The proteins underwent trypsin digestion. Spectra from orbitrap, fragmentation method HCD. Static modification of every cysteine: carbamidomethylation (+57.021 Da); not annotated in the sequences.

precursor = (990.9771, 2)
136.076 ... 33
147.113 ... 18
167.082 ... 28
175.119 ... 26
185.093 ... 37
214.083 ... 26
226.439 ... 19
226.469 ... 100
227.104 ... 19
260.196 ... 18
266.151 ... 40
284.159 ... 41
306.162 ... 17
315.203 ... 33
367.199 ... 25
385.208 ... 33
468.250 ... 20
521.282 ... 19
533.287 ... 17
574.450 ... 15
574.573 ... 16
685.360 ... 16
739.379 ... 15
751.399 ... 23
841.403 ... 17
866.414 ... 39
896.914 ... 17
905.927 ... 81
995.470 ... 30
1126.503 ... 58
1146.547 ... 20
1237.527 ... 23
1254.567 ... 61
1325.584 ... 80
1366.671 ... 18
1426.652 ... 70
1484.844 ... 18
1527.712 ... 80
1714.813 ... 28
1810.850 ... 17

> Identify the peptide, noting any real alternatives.
GIPSVTTAQMEDFAQVMR
Match confidence: 99%

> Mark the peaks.
167.082 [internal PS-H2O] | 175.119 [y1] | 185.093 [internal PS] | 266.151 [internal PSV-H2O] | 284.159 [internal PSV] | 306.162 [y2] | 385.208 [internal PSVT] | 533.287 [y4] | 751.399 [y6] | 866.414 [y7] | 896.914 [y16-H2O 2+] | 905.927 [y16 2+] | 995.470 [y8] | 1126.503 [y9] | 1237.527 [y10-NH3] | 1254.567 [y10] | 1325.584 [y11] | 1426.652 [y12] | 1527.712 [y13] | 1810.850 [y16]

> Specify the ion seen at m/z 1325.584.
The peak at m/z 1325.584 belongs to y11, i.e. the last 11 residues (AQMEDFAQVMR), charge 1+.

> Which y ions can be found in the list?
y1, y2, y4, y6, y7, y8, y9, y10, y11, y12, y13 and y16.

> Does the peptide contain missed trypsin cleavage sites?
There are none.

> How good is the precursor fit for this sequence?
Calculated m/z 990.9795 implies an error of -2.4 ppm.